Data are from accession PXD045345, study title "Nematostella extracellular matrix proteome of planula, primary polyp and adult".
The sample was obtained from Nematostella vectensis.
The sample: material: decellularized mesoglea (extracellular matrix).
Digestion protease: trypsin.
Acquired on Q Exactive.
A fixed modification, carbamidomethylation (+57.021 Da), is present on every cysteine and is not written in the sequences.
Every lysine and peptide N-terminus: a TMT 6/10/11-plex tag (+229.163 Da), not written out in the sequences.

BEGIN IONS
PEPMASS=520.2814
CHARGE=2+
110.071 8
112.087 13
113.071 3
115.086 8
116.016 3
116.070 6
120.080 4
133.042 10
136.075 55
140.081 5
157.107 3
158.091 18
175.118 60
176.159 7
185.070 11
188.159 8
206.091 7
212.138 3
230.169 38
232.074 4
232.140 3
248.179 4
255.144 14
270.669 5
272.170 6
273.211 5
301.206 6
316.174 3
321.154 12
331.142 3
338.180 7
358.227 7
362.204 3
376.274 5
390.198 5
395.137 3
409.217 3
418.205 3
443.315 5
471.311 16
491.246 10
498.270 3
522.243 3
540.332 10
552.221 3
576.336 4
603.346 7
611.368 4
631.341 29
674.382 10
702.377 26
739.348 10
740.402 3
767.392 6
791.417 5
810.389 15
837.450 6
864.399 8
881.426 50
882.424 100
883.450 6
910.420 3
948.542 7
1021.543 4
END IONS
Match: AGLCAYR - 99%
Molecular formula: C42[13C]4H75N12[15N]O12S
Precursor mass error: -0.1 ppm
Share of listed intensity explained: 49%
Cleavages seen: 6 of 6
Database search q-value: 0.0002
Neutral mass: 1038.548 Da
Stretches of unproven order: none
Ion assignments:
ion	m/z
y(1)	175.118
imm. Y	136.075
whole tag	230.169
b(4)	631.341
b(5)	702.377
y(1)-NH3	158.091
b(3)	471.311
imm. R-NH3	112.087
y(2)-NH3	321.154
y(6)	739.348
imm. C(cam)	133.042
a(5)	674.382
y(2)	338.180
b(2)	358.227
a(4)	603.346
b(1)	301.206
a(1)	273.211
a(3)	443.315
y(4)-NH3	552.221
y(1)-H2O	157.107
GLC internal	331.142
y(3)	409.217
CAY internal	395.137